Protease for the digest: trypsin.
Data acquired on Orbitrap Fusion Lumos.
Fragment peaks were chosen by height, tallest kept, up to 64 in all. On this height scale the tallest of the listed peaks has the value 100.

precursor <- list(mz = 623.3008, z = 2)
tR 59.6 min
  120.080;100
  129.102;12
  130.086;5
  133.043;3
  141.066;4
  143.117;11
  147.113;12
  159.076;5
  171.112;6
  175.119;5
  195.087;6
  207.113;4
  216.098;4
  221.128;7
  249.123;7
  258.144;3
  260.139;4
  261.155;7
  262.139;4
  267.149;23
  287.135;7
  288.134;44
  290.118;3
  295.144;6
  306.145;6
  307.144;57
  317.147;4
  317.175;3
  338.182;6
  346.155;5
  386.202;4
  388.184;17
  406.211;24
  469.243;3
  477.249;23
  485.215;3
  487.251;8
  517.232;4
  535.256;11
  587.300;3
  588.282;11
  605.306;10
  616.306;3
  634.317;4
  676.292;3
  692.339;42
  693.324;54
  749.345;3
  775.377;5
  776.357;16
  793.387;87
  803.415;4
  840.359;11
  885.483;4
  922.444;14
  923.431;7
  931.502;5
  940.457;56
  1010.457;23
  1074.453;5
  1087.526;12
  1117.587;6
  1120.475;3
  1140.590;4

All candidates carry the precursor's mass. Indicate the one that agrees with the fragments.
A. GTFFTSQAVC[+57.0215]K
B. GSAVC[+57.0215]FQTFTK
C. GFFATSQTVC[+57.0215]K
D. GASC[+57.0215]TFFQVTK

It is A, GTFFTSQAVC[+57.0215]K.

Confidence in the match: 99%
Assigned peaks:
147.113	y1
307.144	y2
406.211	y3
477.249	y4
605.306	y5
692.339	y6
793.387	y7
940.457	y8
1087.526	y9
159.076	b2
306.145	b3
129.102	y1-H2O
130.086	y1-NH3
290.118	y2-NH3
588.282	y5-NH3
775.377	y7-H2O
776.357	y7-NH3
923.431	y8-NH3
535.256	y9-H2O++
141.066	b2-H2O
288.134	b3-H2O
216.098	int SQ
221.128	int TF-CO
249.123	int TF
267.149	int FF-CO
287.135	int SQA
295.144	int FF
317.147	int TSQ
386.202	int SQAV
388.184	int TSQA
120.080	immonium F
133.043	immonium C(cam)
Probably co-isolated: AVSFM[+15.9949]PEEYR (2+, m/z 622.78): b2 171.112, y1 175.119, b3 258.144, y2 338.182, y5 693.324, y6 840.359, y8 1074.453